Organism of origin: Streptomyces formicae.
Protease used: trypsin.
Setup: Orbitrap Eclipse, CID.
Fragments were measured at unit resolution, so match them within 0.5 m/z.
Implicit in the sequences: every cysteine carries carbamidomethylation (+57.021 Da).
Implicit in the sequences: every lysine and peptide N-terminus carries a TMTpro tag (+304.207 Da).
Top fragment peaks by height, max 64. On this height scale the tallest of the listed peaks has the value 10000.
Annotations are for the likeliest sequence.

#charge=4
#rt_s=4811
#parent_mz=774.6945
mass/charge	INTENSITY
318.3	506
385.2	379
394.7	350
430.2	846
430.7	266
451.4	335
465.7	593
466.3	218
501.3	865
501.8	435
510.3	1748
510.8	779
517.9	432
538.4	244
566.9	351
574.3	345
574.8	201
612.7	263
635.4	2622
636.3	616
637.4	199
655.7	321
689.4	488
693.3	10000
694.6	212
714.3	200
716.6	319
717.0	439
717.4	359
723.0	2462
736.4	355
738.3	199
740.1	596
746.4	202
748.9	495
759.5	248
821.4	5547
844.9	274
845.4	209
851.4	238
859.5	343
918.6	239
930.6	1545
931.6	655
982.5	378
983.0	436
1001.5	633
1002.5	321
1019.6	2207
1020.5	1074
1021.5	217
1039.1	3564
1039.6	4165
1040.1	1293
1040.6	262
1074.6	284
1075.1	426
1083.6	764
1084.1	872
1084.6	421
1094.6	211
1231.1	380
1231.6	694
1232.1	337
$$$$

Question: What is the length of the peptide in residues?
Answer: Number of residues: 22.

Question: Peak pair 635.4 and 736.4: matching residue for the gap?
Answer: Gap of 101.0 observed, consistent with residue mass 101.0 for threonine (T).

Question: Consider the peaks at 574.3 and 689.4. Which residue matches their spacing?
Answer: Between the peaks lies a gap of 115.1, matching aspartate (D), for which the residue mass is 115.0.

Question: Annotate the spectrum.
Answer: b15^2 (1039.6) | y3 (635.4) | y15^3 (723.0) | y7 (1019.6) | y7^2 (510.3) | b7 (930.6) | y7 13C (1020.5) | y15^2 (1084.1) | b6^2 (430.2) | b7 13C (931.6) | y7-H2O (1001.5) | y3 13C (636.3) | b4 (689.4) | b14^2 (982.5) | y4 (736.4) | b3 (574.3) | b6 (859.5) | y1 (451.4) | y2 (538.4) | b13^2 (918.6) | y5 (851.4)

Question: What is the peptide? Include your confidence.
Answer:
#1 GVIDVAAPGGDKFQIPADTPSK	secure, 99%

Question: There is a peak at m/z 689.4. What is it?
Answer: m/z 689.4 represents b4, namely the first 4 residues (GVID), charge 1+.

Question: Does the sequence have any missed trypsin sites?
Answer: The peptide has 1, after K12.

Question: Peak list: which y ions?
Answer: y1, y2, y3, y4, y5, y7 and y15.